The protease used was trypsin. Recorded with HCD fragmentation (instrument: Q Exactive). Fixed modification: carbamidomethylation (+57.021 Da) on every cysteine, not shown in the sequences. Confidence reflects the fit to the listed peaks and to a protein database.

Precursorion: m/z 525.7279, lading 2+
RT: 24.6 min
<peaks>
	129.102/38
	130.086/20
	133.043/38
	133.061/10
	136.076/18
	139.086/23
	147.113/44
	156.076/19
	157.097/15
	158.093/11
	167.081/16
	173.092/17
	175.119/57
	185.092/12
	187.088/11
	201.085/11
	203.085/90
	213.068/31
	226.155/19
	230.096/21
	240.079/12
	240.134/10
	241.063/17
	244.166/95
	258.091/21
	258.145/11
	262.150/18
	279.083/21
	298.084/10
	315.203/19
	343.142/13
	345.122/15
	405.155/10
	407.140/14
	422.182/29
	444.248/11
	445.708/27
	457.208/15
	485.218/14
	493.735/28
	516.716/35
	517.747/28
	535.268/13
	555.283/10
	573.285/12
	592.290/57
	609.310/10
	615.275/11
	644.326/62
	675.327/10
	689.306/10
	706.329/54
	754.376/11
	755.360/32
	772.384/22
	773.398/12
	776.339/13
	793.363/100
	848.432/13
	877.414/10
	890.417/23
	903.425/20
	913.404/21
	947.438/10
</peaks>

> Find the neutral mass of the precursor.
1049.441 Da [(m/z − 1.00728) × 2].

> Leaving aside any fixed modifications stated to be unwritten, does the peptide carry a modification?
No modification to report.

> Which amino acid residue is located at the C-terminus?
That is arginine (R).

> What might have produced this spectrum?
CPSNGLCSR
Chance of being right: 99%

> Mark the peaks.
133.043 -> a1, 158.093 -> y1-NH3, 175.119 -> y1, 230.096 -> a2, 240.079 -> b2-H2O, 258.091 -> b2, 262.150 -> y2, 345.122 -> b3, 405.155 -> y3-NH3, 422.182 -> y3, 445.708 -> y8++, 516.716 -> precursor-H2O++, 535.268 -> y4, 592.290 -> y5, 689.306 -> y6-NH3, 706.329 -> y6, 776.339 -> y7-NH3, 793.363 -> y7, 890.417 -> y8

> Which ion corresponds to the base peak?
For m/z 793.363, the assignment is y7: the last 7 residues (SNGLCSR), charge 1+.

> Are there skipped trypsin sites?
No site was missed.

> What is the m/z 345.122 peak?
That's b3 at m/z 345.122, in other words the first 3 residues (CPS), charge 1+.

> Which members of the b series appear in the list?
b2 and b3.